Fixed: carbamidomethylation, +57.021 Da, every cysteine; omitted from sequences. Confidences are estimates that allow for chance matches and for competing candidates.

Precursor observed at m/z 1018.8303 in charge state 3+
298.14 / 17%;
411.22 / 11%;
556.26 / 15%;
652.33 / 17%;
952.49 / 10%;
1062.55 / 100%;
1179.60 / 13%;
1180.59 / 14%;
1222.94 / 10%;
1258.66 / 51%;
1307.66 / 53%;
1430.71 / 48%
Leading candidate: AFAEHPLWNLGAWMGDPVPAEIAFDTAK (90%)
Modifications: none
Precursor mass error: -1.8 ppm
Share of listed intensity explained: 94%
Backbone bonds with an ion: 7 of 27
Neutral mass: 3053.469 Da
Matched peaks:
298.14 / 17% (int. PAE);
411.22 / 11% (int. PAEI);
556.26 / 15% (b5);
652.33 / 17% (y6);
952.49 / 10% (?);
1062.55 / 100% (y10);
1179.60 / 13% (b10);
1180.59 / 14% (b10 13C);
1222.94 / 10% (?);
1258.66 / 51% (y12);
1307.66 / 53% (b12);
1430.71 / 48% (y14)

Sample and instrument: Sample from Microbacterium sp. Experimental condition: strain: HG3. Digest: trypsin. Mass spectrometer: Q Exactive HF.